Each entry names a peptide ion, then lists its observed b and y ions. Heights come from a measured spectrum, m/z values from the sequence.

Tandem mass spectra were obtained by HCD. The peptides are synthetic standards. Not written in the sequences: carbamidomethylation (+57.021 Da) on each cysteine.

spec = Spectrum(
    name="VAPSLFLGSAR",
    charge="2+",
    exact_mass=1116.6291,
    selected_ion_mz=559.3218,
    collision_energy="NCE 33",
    mz_array=[171.113,175.119,246.156,268.166,325.685,333.188,382.227,390.210,468.282,474.269,503.294,509.788,615.350,650.362,763.446,850.478,947.531,1018.568],
    intensity_array=[13,6,1,1,1,4,1,40,1,100,38,7,1,63,40,48,42,3],
    annotation=["b2","y1","y2","b3","y6²⁺","y3","y7²⁺","y4","b5","y9²⁺","y5","y10²⁺","b6","y6","y7","y8","y9","y10"]
)

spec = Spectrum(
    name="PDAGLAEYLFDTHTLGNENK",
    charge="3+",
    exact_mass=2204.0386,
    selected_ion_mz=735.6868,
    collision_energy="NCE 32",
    mz_array=[147.113,213.087,261.156,284.124,341.146,454.230,507.254,525.267,561.263,654.309,674.347,775.394,776.376,876.415,912.453,1013.501,1128.528,1275.596,1388.680],
    intensity_array=[62,100,61,60,42,33,21,22,30,20,27,35,38,25,21,22,27,51,13],
    annotation=["y1","b2","y2","b3","b4","b5","y9²⁺","b6","y5","b7","y6","y7","y13²⁺","y15²⁺","y8","y9","y10","y11","y12"]
)

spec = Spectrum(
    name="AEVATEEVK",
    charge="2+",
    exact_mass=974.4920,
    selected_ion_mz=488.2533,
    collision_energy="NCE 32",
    mz_array=[147.113,201.087,246.181,300.155,338.679,371.193,375.224,388.213,504.266,601.283,605.314,676.351,775.420,904.462],
    intensity_array=[40,100,13,16,2,3,6,6,11,3,44,89,78,4],
    annotation=["y1","b2","y2","b3","y6²⁺","b4","y3","y7²⁺","y4","b6","y5","y6","y7","y8"]
)

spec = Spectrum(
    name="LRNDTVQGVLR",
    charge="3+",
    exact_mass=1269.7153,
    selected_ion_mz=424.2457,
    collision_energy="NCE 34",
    mz_array=[175.119,250.135,270.192,288.203,300.659,384.235,387.271,444.293,492.267,499.262,572.352,600.310,699.378],
    intensity_array=[50,4,5,23,11,6,9,99,5,62,100,88,28],
    annotation=["y1","b4²⁺","b2","y2","b5²⁺","b3","y3","y4","b9²⁺","b4","y5","b5","b6"]
)

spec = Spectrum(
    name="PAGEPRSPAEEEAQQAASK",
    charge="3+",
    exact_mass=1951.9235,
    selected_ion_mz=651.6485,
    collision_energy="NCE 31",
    mz_array=[147.113,169.097,226.119,234.145,305.182,355.161,376.219,432.222,496.743,504.278,561.265,625.786,629.799,632.336,661.305,703.373,725.334,751.366,789.363,799.892,832.416,863.437,864.413,892.924,928.443,961.458,992.480],
    intensity_array=[10,28,14,17,10,19,9,9,14,8,16,16,4,5,8,18,7,7,10,70,11,5,9,91,100,9,7],
    annotation=["y1","b2","b3","y2","y3","b4","y4","b9²⁺","b10²⁺","y5","b11²⁺","b12²⁺","y12²⁺","y6","b13²⁺","y7","b14²⁺","y14²⁺","b15²⁺","y15²⁺","y8","b9","y16²⁺","y17²⁺","y18²⁺","y9","b10"]
)

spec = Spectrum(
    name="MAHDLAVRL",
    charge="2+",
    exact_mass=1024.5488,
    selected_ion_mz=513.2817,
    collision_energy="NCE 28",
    mz_array=[132.102,203.085,288.203,340.144,387.271,412.243,447.761,455.171,458.309,568.255,571.393,639.292,686.420,738.360,823.478,894.516],
    intensity_array=[1,3,2,13,3,100,19,7,10,3,17,2,39,1,11,5],
    annotation=["y1","b2","y2","b3","y3","y7²⁺","y8²⁺","b4","y4","b5","y5","b6","y6","b7","y7","y8"]
)

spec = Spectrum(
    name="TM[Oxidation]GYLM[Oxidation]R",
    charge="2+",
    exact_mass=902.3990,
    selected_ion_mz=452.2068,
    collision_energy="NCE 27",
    mz_array=[175.119,249.090,306.112,322.154,401.683,435.238,469.175,598.302,655.323,802.359],
    intensity_array=[100,16,5,6,13,14,1,9,88,6],
    annotation=["y1","b2","b3","y2","y6²⁺","y3","b4","y4","y5","y6"]
)

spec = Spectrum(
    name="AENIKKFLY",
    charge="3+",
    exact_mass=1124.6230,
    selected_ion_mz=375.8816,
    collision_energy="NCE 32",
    mz_array=[182.081,201.087,295.165,315.130,406.257,442.234,463.279,527.800,570.329,698.424,811.508],
    intensity_array=[100,23,22,12,12,4,12,8,27,39,13],
    annotation=["y1","b2","y2","b3","y6²⁺","y3","y7²⁺","y8²⁺","y4","y5","y6"]
)

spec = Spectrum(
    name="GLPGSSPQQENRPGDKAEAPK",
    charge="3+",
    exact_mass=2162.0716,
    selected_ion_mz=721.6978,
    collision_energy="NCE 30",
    mz_array=[147.113,171.113,244.166,315.203,591.815,596.304,643.377,656.336,703.345,784.395,832.921,876.437,912.479,919.953,948.464,996.990,1182.623],
    intensity_array=[2,9,25,10,10,4,13,8,4,5,84,41,8,43,84,100,4],
    annotation=["y1","b2","y2","y3","y11²⁺","b7","y6","y12²⁺","b14²⁺","y14²⁺","y15²⁺","y16²⁺","y9","y17²⁺","y18²⁺","y19²⁺","y11"]
)

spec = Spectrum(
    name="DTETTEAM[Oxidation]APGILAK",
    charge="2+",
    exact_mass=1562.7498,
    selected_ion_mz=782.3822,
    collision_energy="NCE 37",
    mz_array=[147.113,217.082,218.150,331.234,346.124,444.318,447.172,501.340,598.392,669.429,816.465,887.502,1016.544,1117.592],
    intensity_array=[23,31,23,37,11,6,5,8,100,29,10,18,9,4],
    annotation=["y1","b2","y2","y3","b3","y4","b4","y5","y6","y7","y8","y9","y10","y11"]
)

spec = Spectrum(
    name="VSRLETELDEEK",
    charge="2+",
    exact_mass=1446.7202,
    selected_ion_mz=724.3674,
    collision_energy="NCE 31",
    mz_array=[147.113,187.108,276.155,343.209,405.198,520.225,522.272,585.336,633.309,686.383,815.426,928.510,1043.537,1105.526,1172.579,1301.622],
    intensity_array=[65,5,50,7,17,19,8,20,8,6,52,30,100,6,63,32],
    annotation=["y1","b2","y2","b3","y3","y4","b9²⁺","b5","y5","b6","b7","b8","b9","y9","b10","b11"]
)

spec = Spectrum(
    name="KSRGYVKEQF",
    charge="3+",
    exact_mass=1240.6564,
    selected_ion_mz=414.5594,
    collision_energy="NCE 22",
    mz_array=[166.086,186.621,294.145,296.664,325.679,346.198,410.245,423.187,474.767,513.772,538.796,551.282,557.288,650.351,691.389,819.484,948.526],
    intensity_array=[64,1,5,3,1,11,6,1,13,3,35,6,100,2,3,1,1],
    annotation=["y1","b3²⁺","y2","b5²⁺","y5²⁺","b6²⁺","b7²⁺","y3","b8²⁺","y8²⁺","b9²⁺","y4","y9²⁺","y5","b6","b7","b8"]
)

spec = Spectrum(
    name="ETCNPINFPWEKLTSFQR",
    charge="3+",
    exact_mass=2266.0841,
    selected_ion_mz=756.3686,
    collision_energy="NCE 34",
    mz_array=[175.119,231.098,303.178,391.128,440.256,450.246,504.777,537.278,597.817,638.326,646.343,719.878,751.410,776.899,833.441,879.505,881.967,938.989,1008.547,1019.004,1194.627,1291.679,1438.748,1552.791,1665.875],
    intensity_array=[19,8,6,6,4,9,4,25,10,61,76,27,53,34,17,37,70,12,31,4,18,100,16,17,3],
    annotation=["y1","b2","y2","b3","y7²⁺","y3","y8²⁺","y4","y9²⁺","y5","y10²⁺","y11²⁺","y6","y12²⁺","y13²⁺","y7","y14²⁺","y15²⁺","y8","y16²⁺","y9","y10","y11","y12","y13"]
)